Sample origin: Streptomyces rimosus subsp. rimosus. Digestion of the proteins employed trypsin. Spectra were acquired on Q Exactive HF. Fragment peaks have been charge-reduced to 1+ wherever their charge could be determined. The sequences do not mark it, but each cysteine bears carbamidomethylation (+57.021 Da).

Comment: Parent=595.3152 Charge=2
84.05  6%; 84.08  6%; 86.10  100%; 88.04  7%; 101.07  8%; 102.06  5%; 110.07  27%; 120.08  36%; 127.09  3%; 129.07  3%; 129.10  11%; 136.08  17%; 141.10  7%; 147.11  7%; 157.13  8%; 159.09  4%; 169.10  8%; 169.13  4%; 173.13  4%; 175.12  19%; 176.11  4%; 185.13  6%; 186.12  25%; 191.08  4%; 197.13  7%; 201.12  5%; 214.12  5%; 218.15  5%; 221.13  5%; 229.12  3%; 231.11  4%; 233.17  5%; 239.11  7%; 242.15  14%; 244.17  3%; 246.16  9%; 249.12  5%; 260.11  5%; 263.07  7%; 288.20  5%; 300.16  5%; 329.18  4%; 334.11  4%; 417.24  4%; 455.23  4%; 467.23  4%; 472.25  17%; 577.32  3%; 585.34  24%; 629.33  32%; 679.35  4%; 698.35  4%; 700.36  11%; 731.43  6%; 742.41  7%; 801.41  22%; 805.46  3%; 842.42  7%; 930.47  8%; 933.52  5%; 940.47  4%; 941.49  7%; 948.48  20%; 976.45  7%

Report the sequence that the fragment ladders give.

The precursor ion (m/z 595.3152, charge 2+) has a neutral mass of 1188.616 Da.

y ladder, read from the C-terminal end, beginning with water plus a proton (19.018):
y1 175.12: +156.10 = R
y2 246.16: +71.04 = A
y4 472.25: +226.09 = a gap that fits E + P (order open)
y5 585.34: +113.09 = L/I
y6 700.36: +115.02 = D
y7 801.41: +101.05 = T
y8 948.48: +147.07 = F
The gap from the last y ion to the whole peptide (MH+) is 241.14, which corresponds to a gap that fits L/I + Q (order open)

b series, reading in from the N-terminus, initial value a proton (1.007):
b? 129.07: +128.06 = a gap that fits Q, or A + G (order open)
b? 242.15: +113.08 = L/I

Sequence with mass gaps: [128.06]LFTDL[226.09]AR. L = Leu or Ile.

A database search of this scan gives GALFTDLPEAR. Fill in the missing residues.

GA accounts for the 128.06 gap (calc. 128.059).
PE accounts for the 226.09 gap (calc. 226.095).
The whole peptide comes to 1188.614 Da, against 1188.616 measured.

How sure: secure
Identified fragments: 84.05 -> imm. E-H2O | 86.10 -> imm. L/I | 88.04 -> imm. D | 101.07 -> a2 | 102.06 -> imm. E | 120.08 -> imm. F | 129.07 -> b2 | 157.13 -> int AL-CO | 175.12 -> y1 | 185.13 -> int AL | 201.12 -> int DL-CO | 221.13 -> int FT-CO | 229.12 -> int DL | 231.11 -> int FT-H2O | 242.15 -> b3 | 246.16 -> y2 | 249.12 -> int FT | 455.23 -> y4-NH3 | 472.25 -> y4 | 585.34 -> y5 | 700.36 -> y6 | 801.41 -> y7 | 930.47 -> y8-H2O | 948.48 -> y8